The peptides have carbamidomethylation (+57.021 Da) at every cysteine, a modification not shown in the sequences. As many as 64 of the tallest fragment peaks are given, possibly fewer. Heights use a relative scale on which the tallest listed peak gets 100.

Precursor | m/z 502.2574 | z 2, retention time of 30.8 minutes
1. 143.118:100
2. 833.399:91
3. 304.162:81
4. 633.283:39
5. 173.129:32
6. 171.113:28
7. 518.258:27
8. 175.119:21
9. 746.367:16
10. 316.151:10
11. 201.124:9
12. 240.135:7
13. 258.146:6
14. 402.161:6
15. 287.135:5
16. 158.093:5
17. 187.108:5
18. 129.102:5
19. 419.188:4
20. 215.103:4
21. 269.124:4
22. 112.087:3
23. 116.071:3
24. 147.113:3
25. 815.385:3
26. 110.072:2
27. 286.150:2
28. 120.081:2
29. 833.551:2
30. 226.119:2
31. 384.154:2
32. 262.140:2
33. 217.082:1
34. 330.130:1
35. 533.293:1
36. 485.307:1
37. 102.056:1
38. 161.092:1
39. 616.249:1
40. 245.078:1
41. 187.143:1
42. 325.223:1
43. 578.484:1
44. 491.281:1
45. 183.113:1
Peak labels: {"y1 +R": 175.12, "y2 +E": 304.16, "y3 +D": 419.19, "y4 +V": 518.26, "y5 +D": 633.28, "y6 +L": 746.37, "y7 +S": 833.40, "b2 +AV": 171.11, "b3 +S": 258.15, "y1-17": 158.09, "y2-18": 286.15, "y2-17": 287.14, "y3-17": 402.16, "y7-18": 815.39, "b3-18": 240.14, "a2": 143.12, "internal-SL-28": 173.13, "internal-SL-18": 183.11, "internal-VS": 187.11, "internal-SL": 201.12, "internal-DV": 215.10, "internal-DE-28": 217.08, "internal-DE": 245.08, "internal-SLD": 316.15, "internal-DVD": 330.13, "imm E": 102.06, "imm R-17": 112.09}
Candidates:
- AVSLDVDER - 99%
Modified residues: none
Mass error: +2.0 ppm
Intensity explained: 94%
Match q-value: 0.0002

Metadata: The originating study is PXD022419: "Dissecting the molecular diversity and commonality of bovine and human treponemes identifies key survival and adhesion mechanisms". Conditions of this sample: organism: Treponema pedis; material: cell pellet. Digestion: trypsin. Spectra from Q Exactive.